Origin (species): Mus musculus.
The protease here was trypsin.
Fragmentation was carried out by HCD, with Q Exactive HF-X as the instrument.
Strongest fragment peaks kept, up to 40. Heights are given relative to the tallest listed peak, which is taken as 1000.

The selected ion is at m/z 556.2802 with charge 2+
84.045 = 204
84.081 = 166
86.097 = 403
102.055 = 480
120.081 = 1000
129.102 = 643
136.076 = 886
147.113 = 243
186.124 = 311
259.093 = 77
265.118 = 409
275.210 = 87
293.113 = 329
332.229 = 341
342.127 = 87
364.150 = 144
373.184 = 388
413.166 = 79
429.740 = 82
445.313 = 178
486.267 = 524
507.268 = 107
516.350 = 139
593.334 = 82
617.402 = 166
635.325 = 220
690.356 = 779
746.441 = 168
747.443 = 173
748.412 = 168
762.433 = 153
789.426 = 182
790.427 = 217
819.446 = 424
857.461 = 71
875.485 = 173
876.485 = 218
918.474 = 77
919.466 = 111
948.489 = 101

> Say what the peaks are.
imm. E-H2O 84.045
imm. L/I 86.097
imm. E 102.055
imm. F 120.081
imm. Y 136.076
a(2) 265.118
b(2) 293.113
b(3) 364.150
y(4) 507.268
y(5) 635.325
y(6) 748.412
y(7) 819.446
y(8) 948.489

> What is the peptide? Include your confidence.
YEALQNFAR
Estimated confidence: secure
Lower-ranked matches: nothing close
Probably mixed in: RTDIFGVEETAIGKK [z=3] - y(1) 147.113, y(2) 275.210, y(3) 332.229, b(3) 373.184, y(4) 445.313, b(4) 486.267, y(5) 516.350, y(6) 617.402, b(6) 690.356, y(7) 746.441, b(7) 789.426, y(8) 875.485